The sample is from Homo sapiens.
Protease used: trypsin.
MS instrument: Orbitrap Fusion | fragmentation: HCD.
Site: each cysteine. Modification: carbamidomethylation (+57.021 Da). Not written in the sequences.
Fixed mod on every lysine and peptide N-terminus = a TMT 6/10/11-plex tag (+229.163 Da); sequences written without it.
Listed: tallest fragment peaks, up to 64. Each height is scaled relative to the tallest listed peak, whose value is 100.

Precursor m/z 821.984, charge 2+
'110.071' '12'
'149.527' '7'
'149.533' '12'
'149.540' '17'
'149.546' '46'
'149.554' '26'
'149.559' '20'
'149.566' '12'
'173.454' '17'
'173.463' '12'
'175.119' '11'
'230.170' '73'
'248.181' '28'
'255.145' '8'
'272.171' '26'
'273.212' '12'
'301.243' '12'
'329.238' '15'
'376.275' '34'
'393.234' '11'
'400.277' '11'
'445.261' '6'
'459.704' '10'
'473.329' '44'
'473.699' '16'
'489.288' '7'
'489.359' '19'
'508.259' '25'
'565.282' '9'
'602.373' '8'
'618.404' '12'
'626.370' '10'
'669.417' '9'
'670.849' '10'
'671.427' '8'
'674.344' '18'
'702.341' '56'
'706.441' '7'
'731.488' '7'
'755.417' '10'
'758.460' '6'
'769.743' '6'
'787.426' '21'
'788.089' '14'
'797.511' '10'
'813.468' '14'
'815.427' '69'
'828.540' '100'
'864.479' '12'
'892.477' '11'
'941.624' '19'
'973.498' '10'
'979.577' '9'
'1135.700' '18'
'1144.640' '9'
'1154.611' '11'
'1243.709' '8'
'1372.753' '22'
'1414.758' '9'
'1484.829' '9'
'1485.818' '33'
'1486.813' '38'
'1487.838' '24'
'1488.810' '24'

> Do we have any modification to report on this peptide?
No modifications to list.

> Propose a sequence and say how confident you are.
YDGHLPIEIK (prob. 0.99)

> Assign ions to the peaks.
376.275,y1+
489.359,y2+
618.404,y3+
731.488,y4+
828.540,y5+
941.624,y6+
1135.700,y8+
393.234,b1+
508.259,b2+
565.282,b3+
702.341,b4+
815.427,b5+
1154.611,b8+
674.344,a4+
787.426,a5+
813.468,p-NH3++
110.071,immonium H
230.170,whole tag

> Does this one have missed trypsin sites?
None present.